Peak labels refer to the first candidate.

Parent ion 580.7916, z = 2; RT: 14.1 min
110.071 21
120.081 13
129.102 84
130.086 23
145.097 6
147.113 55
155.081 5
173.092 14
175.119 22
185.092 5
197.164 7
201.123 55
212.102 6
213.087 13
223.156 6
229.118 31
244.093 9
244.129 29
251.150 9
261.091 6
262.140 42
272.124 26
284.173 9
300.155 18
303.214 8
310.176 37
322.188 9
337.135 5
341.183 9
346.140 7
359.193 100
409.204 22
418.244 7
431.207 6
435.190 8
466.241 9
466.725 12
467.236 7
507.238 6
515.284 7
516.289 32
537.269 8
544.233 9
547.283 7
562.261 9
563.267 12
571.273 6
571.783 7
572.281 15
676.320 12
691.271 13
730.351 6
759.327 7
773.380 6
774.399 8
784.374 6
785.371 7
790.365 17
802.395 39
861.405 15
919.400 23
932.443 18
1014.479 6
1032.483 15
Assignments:
147.113 → y1 +K
262.140 → y2 +D
359.193 → y3 +P
676.320 → y6 +TTD
919.400 → y8 +NE
1032.483 → y9 +L
802.395 → b7
1014.479 → b9 +PD
129.102 → y1-H2O
130.086 → y1-NH3
244.129 → y2-H2O
341.183 → y3-H2O
785.371 → b7-NH3
774.399 → a7
571.783 → parent-H2O^2
572.281 → parent-NH3^2
Leading candidate: KLNETTDPDK (99%)
Modified residues: none
Monoisotopic mass: 1159.5721 Da
Error: -3.0 ppm
Protein: Cysteine--tRNA ligase, cytoplasmic (CARS1, P49589)
Specificity: one end was not made by the enzyme
Stretches of unproven order: N3-E4, T5-D7

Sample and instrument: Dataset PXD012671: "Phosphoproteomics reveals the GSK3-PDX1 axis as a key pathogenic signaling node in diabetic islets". The study's record names Homo sapiens and Mus musculus. Conditions of this sample: material: pancreatic islets. Peptides were generated by digestion with trypsin. The spectra come from Q Exactive, and fragmentation was by HCD.